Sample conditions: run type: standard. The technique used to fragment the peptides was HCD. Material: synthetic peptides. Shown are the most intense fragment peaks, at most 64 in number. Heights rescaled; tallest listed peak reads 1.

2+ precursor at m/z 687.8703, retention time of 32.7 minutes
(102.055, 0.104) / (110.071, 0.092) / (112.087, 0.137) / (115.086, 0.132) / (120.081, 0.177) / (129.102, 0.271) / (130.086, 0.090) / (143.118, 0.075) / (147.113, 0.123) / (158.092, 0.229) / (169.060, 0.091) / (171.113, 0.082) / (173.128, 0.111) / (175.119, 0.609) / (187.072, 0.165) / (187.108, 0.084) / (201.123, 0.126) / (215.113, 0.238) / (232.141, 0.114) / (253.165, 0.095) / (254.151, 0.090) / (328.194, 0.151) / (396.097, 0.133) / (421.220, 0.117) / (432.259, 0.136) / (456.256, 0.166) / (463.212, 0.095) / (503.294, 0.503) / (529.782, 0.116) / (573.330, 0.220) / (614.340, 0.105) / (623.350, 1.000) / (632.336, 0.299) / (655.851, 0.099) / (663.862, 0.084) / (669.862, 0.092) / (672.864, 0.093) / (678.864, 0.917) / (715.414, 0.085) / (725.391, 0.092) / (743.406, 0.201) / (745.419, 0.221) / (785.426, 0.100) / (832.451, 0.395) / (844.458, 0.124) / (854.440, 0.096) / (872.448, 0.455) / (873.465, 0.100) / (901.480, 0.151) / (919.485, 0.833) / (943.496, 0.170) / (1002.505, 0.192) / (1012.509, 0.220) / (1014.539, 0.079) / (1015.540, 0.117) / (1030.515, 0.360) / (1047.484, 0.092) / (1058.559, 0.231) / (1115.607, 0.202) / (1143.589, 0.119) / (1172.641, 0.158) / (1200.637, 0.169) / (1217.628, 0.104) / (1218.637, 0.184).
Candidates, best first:
* EGLRSSLEASLGR (0.99)
Modifications: none | Error: -0.2 ppm | Intensity explained: 72% | Measured neutral mass: 1373.726 Da | Residues whose order the peaks leave open: L3-R4
Ions assigned: 623.350 = y12++; 678.864 = precursor-H2O++; 919.485 = y9; 175.119 = y1; 503.294 = y5; 872.448 = b8; 832.451 = y8; 1030.515 = b10; 632.336 = y6; 215.113 = y2-NH3; 1058.559 = y10-NH3; 158.092 = y1-NH3; 745.419 = y7; 1012.509 = b10-H2O; 1115.607 = a11; 743.406 = b7; 456.256 = b4; 187.072 = b2; 901.480 = y9-H2O; 328.194 = y3-NH3; 112.087 = R-NH3 immonium; 432.259 = y4; 201.123 = internal-SL; 844.458 = a8; 1143.589 = b11; 529.782 = y10-NH3++; 232.141 = y2; 173.128 = internal-SL-CO; 614.340 = y12-H2O++; 102.055 = a1; 854.440 = b8-H2O; 725.391 = b7-H2O; 169.060 = b2-H2O; 715.414 = a7; 171.113 = internal-GL; 143.118 = internal-GL-CO